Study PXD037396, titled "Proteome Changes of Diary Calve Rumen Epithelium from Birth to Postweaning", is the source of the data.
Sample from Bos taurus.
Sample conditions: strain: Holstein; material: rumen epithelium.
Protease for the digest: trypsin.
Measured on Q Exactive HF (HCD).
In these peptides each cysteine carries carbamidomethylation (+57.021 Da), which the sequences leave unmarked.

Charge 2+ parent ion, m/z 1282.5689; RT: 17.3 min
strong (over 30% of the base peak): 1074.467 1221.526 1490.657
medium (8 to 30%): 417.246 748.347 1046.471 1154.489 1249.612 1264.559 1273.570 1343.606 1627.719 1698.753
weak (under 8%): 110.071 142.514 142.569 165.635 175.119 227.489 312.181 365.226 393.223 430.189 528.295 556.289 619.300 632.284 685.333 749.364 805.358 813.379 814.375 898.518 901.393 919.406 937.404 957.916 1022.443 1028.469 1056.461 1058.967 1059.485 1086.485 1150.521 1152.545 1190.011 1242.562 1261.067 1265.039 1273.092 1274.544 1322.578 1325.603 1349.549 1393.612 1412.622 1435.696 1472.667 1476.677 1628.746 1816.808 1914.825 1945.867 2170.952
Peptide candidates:
  SSSSVTTSEAHPATPSSSDESDLER, probability 99%
Precursor error: +2.9 ppm
Intensity explained: 68%
Cleavages seen: 12 of 24
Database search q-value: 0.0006
Protein: Vasodilator-stimulated phosphoprotein (VASP, Q2TA49)
Position in protein: 325-349
Measured neutral mass: 2563.123 Da
Stretches of unproven order: S1-V5, S8-E9, P15-D19, S21-D22, L23-E24
Labelled peaks:
| m/z | ion |
|---|---|
| 1490.657 | y14 |
| 1074.467 | b11 |
| 1221.526 | y11 |
| 1273.570 | precursor-H2O++ |
| 1046.471 | a11 |
| 748.347 | y6 |
| 1627.719 | y15 |
| 417.246 | y3 |
| 1343.606 | b14 |
| 1698.753 | y16 |
| 1242.562 | b13 |
| 1322.578 | y12 |
| 175.119 | y1 |
| 1058.967 | y20++ |
| 430.189 | b5-H2O |
| 1325.603 | b14-H2O |
| 919.406 | b10-H2O |
| 1472.667 | y14-H2O |
| 619.300 | y5 |
| 814.375 | y15++ |
| 805.358 | y15-H2O++ |
| 937.404 | b10 |
| 1816.808 | b19 |
| 110.071 | imm. H |
| 1056.461 | b11-H2O |
| 1393.612 | y13 |
| 632.284 | b7-H2O |
| 1914.825 | y18 |
| 957.916 | y18++ |